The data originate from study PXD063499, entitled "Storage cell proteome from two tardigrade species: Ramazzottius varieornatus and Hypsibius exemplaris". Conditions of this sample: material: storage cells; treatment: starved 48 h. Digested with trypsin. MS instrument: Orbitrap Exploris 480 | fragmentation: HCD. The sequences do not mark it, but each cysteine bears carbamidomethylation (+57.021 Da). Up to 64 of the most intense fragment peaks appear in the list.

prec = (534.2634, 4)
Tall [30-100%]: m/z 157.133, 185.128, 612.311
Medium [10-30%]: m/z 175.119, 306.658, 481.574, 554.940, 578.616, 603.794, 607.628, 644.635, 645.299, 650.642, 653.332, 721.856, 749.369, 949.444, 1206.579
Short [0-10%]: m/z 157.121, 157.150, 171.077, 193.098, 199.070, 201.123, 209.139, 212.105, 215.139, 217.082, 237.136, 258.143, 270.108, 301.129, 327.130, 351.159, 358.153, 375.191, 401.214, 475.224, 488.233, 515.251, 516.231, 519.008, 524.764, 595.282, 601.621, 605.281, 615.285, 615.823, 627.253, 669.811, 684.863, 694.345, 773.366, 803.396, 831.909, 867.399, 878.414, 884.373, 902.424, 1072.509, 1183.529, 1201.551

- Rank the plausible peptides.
  ALESAGYHVSAVAEHPNPER, very high, 99%

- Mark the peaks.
  157.133 (a2), 175.119 (y1), 185.128 (b2), 199.070 (int ES-H2O), 209.139 (int HV-CO), 212.105 (int PN), 217.082 (int ES), 237.136 (int HV), 258.143 (int VSA), 301.129 (int YH), 306.658 (y5^2), 358.153 (int GYH), 375.191 (y6^2), 401.214 (y3), 475.224 (y8^2), 481.574 (y13^3), 488.233 (y18^4), 515.251 (y4), 524.764 (y9^2), 554.940 (y15^3), 578.616 (b17^3), 595.282 (y5-NH3), 603.794 (y11^2), 607.628 (y17^3), 612.311 (y5), 650.642 (y18^3), 653.332 (y12^2), 721.856 (y13^2), 749.369 (y6), 803.396 (y14^2), 831.909 (y15^2), 867.399 (b17^2), 878.414 (y7), 902.424 (y17-NH3^2), 949.444 (y8), 1206.579 (y11)